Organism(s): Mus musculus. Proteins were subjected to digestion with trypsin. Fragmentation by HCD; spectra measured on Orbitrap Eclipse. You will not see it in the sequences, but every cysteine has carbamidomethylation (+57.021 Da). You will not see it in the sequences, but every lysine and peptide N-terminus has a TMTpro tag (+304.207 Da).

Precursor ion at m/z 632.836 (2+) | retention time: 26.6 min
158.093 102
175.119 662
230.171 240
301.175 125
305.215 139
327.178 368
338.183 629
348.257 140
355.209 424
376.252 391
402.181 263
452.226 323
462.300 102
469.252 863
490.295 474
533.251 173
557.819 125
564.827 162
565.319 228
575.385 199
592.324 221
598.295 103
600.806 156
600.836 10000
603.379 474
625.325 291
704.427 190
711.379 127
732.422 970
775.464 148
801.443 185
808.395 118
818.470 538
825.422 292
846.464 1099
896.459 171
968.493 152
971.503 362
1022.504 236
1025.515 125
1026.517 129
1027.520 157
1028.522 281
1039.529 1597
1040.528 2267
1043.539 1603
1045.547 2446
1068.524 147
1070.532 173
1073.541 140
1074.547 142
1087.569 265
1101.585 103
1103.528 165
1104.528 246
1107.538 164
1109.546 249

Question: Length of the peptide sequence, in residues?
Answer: It has 8 residues.

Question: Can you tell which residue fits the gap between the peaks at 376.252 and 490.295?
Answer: A gap of 114.043 fits asparagine (N), residue mass 114.043.

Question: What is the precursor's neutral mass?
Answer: With 1.00728 as the proton mass, (m/z − 1.00728) × 2 = 1263.657 Da.

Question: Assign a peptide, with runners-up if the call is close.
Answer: ANLENPM(+15.99)R (confidence 0.99)

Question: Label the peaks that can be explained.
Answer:
| m/z | ion |
|---|---|
| 175.12 | y1 |
| 533.25 | y4 |
| 376.25 | b1 |
| 490.30 | b2 |
| 603.38 | b3 |
| 732.42 | b4 |
| 846.46 | b5 |
| 158.09 | y1-17 |
| 355.21 | y3-64 |
| 402.18 | y3-17 |
| 469.25 | y4-64 |
| 598.30 | y5-64 |
| 711.38 | y6-64 |
| 825.42 | y7-64 |
| 348.26 | a1 |
| 462.30 | a2 |
| 575.39 | a3 |
| 704.43 | a4 |
| 818.47 | a5 |
| 600.84 | p-64^2 |
| 305.22 | cleaved tag |